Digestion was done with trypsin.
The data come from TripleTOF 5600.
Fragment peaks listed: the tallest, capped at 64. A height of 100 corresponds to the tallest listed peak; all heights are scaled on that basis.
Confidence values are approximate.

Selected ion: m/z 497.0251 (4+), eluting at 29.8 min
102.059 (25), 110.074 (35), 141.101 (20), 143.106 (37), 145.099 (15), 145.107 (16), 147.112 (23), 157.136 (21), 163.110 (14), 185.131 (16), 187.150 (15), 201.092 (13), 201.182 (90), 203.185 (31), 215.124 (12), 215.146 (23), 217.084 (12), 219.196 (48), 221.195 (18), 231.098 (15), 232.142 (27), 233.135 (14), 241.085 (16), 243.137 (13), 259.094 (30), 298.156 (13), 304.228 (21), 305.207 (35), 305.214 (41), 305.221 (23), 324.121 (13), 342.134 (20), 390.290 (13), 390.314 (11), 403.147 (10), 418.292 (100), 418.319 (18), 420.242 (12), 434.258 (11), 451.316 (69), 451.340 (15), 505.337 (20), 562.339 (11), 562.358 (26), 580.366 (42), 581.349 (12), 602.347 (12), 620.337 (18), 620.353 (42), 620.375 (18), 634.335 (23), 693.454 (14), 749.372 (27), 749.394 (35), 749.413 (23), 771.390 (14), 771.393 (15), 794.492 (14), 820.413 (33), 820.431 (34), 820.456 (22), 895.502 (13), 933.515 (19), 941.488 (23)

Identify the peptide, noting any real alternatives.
{"(+304.21)-LSDEAIEETLEK(+304.21)": "99%"}

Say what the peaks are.
418.292 b1; 451.316 y1; 580.366 y2; 620.353 b3; 749.394 b4; 820.431 b5; 933.515 b6; 794.492 y4; 602.347 b3-18; 403.147 internal SDEA